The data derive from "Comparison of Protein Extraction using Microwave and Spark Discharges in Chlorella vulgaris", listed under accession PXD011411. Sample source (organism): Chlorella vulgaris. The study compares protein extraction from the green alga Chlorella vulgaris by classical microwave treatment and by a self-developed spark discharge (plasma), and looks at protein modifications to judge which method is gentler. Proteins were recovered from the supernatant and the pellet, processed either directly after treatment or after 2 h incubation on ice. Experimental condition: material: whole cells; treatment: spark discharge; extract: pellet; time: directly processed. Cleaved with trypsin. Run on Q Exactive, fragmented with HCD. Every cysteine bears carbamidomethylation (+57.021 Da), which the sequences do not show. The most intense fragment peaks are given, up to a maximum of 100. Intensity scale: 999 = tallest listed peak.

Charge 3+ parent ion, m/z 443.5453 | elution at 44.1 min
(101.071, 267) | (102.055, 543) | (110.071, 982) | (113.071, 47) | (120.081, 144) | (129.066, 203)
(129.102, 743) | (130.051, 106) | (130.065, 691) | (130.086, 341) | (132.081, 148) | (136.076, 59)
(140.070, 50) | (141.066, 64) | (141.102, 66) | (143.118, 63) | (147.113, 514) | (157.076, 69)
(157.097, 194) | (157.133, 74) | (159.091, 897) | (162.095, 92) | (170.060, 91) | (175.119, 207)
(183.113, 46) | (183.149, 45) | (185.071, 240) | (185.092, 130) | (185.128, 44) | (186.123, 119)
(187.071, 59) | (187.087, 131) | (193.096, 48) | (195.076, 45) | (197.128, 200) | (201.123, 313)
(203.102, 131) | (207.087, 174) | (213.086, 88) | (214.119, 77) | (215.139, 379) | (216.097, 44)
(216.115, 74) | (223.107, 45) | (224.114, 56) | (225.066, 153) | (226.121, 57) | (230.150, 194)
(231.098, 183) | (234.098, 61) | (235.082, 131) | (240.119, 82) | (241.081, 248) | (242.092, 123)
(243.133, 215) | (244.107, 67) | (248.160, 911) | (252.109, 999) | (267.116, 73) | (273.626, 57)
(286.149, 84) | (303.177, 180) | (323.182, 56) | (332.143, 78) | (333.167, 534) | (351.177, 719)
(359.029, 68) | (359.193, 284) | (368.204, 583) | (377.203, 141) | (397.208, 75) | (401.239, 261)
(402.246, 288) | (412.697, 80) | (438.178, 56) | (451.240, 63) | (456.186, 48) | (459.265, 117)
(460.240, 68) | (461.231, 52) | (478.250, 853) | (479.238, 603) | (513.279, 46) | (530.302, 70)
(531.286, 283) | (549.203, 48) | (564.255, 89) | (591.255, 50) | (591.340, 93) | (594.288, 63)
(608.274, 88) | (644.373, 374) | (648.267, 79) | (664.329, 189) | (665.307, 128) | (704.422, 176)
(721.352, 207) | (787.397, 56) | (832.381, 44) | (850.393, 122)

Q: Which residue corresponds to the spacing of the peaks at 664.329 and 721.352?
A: A difference of 57.023 is observed; it matches glycine (G), residue mass 57.021.

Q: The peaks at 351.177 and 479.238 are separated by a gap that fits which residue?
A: Between the peaks lies a gap of 128.061, matching glutamine (Q), for which the residue mass is 128.059.

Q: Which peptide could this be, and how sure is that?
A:
#1 HNVQEGWTETK	0.99

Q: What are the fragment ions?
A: 101.071 -> imm(Q), 102.055 -> imm(E), 110.071 -> imm(H), 129.102 -> y1-H2O, 130.086 -> y1-NH3, 147.113 -> y1, 159.091 -> imm(W), 186.123 -> internal-NV-CO, 187.071 -> internal-EG, 203.102 -> internal-TE-CO, 213.086 -> internal-TE-H2O, 214.119 -> internal-NV, 224.114 -> a2, 230.150 -> y2-H2O, 231.098 -> internal-TE, 234.098 -> b2-H2O, 235.082 -> b2-NH3, 240.119 -> b4++, 244.107 -> internal-GW, 248.160 -> y2, 252.109 -> b2, 323.182 -> a3, 332.143 -> internal-TET, 333.167 -> b3-H2O, 351.177 -> b3, 359.193 -> y3-H2O, 377.203 -> y3, 451.240 -> a4, 460.240 -> y4-H2O, 478.250 -> y4, 479.238 -> b4, 591.255 -> b5-NH3, 608.274 -> b5, 648.267 -> b6-NH3, 664.329 -> y5, 721.352 -> y6, 832.381 -> y7-H2O, 850.393 -> y7

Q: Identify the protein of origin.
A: Antifreeze protein (hiC12, Q9SLP7), residues 82 to 92 (other genes whose proteins hold it: 1).

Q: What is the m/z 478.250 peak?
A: Ion y4 is the peak at m/z 478.250: the last 4 residues (TETK), charge 1+.